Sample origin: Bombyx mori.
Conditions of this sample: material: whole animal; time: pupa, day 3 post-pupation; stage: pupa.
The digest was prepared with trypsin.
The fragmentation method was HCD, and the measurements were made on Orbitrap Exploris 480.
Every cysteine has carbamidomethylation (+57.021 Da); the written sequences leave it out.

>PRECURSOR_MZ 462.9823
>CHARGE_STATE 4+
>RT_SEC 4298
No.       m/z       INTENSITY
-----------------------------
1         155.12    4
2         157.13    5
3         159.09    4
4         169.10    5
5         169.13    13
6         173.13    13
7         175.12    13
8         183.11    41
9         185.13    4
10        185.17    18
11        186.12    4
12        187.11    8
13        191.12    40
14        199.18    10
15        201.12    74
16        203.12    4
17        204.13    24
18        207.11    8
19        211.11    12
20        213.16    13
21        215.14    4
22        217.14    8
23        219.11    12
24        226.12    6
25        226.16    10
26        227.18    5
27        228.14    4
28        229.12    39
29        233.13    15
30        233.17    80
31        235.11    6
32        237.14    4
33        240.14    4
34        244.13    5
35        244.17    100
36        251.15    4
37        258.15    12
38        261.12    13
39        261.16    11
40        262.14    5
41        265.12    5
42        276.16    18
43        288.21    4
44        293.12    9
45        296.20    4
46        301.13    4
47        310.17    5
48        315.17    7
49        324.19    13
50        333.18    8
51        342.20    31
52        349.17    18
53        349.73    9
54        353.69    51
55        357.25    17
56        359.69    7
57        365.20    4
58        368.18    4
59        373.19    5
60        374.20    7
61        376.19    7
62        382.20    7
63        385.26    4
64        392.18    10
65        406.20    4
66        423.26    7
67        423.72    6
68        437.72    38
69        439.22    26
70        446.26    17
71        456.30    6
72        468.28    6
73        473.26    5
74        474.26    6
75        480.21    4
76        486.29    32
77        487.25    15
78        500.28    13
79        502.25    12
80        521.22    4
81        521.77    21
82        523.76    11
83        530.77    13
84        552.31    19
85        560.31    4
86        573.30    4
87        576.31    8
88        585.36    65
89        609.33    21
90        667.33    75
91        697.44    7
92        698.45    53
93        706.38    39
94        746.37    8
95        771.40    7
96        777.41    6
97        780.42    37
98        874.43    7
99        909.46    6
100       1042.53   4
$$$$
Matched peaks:
262.14	y2 +DK
349.17	y3 +S
480.21	y4 +M
228.14	b2 +LN
365.20	b3 +H
502.25	b4 +H
746.37	b6 +PF
874.43	b7 +Q
437.72	b7(2+)
487.25	b8(2+) +V
530.77	b9(2+) +S
244.13	y2-H2O
211.11	b2-NH3
1042.53	b9-H2O
521.77	b9-H2O(2+)
474.26	a4
Putative IDs: {"LNHHPFQVSID(-18.01)VMSDK": 0.25, "LNHHPFQVS(-18.01)IDVMSDK": 0.15}
Measured neutral mass: 1847.900 Da